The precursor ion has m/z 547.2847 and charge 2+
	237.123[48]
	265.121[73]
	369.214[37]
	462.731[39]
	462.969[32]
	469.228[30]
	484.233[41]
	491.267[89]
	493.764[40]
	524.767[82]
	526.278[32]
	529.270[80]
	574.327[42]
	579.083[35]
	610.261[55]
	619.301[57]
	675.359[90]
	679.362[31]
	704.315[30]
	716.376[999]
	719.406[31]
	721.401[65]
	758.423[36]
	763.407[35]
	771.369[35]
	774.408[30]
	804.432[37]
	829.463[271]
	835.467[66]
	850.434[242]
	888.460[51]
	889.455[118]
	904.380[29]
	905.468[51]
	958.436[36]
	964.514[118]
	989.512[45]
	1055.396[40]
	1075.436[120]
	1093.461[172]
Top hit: TYIPQGWTK (probable)
Monoisotopic mass: 1092.5604 Da
Explained intensity: 41%
Backbone bonds with an ion: 3 of 8
Observed mass: 1092.555 Da
Order taken from the database: T1-Y2, P4-Q5, G6-K9
Assignments: y4 (491.267) | y6 (716.376) | y7 (829.463) | b2 (265.121) | a2 (237.123)

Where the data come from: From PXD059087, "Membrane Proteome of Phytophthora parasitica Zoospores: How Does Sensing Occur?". Sample species: Phytophthora nicotianae. Recorded for this sample: material: zoospore flagella membrane fraction; time: zoospore stage; medium: V8 liquid medium, then 2% water agar for 7 days, zoospores released in water; extract: membrane-enriched (Mem-PER), SDS-PAGE gel band in-gel tryptic digest. The enzyme used for digestion was trypsin. Tandem mass spectra were obtained on timsTOF Pro.